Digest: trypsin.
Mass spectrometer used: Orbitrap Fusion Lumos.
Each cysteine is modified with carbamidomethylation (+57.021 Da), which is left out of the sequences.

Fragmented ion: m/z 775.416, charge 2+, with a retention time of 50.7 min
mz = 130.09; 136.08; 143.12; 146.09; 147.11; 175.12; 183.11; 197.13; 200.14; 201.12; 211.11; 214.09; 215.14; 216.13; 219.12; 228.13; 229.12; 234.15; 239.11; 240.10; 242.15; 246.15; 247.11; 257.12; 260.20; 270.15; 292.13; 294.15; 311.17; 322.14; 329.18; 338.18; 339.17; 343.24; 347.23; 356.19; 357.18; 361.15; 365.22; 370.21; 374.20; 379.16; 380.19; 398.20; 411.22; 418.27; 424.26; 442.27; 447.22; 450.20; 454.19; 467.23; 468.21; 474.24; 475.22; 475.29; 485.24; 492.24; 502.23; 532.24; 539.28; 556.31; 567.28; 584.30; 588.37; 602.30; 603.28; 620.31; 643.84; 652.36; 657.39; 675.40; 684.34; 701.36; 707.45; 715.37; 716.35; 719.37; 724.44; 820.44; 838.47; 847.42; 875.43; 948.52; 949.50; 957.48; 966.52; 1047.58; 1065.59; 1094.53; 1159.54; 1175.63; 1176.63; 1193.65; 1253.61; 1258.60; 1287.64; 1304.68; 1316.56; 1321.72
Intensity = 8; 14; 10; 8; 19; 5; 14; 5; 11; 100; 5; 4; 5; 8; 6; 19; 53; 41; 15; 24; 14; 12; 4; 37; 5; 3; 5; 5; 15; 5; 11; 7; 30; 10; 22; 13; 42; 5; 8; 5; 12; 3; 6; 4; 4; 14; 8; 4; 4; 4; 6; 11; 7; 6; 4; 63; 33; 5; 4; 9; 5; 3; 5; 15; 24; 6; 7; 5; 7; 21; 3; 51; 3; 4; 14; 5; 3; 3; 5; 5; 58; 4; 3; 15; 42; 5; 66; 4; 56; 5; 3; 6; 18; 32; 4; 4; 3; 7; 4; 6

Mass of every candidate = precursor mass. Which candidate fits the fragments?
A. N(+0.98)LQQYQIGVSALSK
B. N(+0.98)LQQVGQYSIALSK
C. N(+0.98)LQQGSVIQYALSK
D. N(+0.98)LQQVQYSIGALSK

Choice D, N(+0.98)LQQVQYSIGALSK.

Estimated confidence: 0.95
Labelled peaks:
y1-NH3: 130.09
immonium Y: 136.08
y1: 147.11
internal QV-CO: 200.14
a2: 201.12
b2-H2O: 211.11
y2-H2O: 216.13
internal QV: 228.13
b2: 229.12
y2: 234.15
internal LQ: 242.15
internal QQ: 257.12
internal QY: 292.13
a3: 329.18
b3-H2O: 339.17
y3: 347.23
internal QQV: 356.19
b3: 357.18
internal QYS-H2O: 361.15
internal LQQ: 370.21
internal QYS: 379.16
y8-NH3^2: 411.22
y4: 418.27
b4-H2O: 467.23
b4-NH3: 468.21
y5: 475.29
b4: 485.24
internal QYSI: 492.24
a5: 556.31
b5-NH3: 567.28
b5: 584.30
y6: 588.37
y12-H2O^2: 652.36
y7-H2O: 657.39
y7: 675.40
y8: 838.47
b7: 875.43
y9-H2O: 948.52
y9-NH3: 949.50
y9: 966.52
y10-H2O: 1047.58
y10: 1065.59
y11-NH3: 1176.63
y11: 1193.65
y12-NH3: 1304.68
y12: 1321.72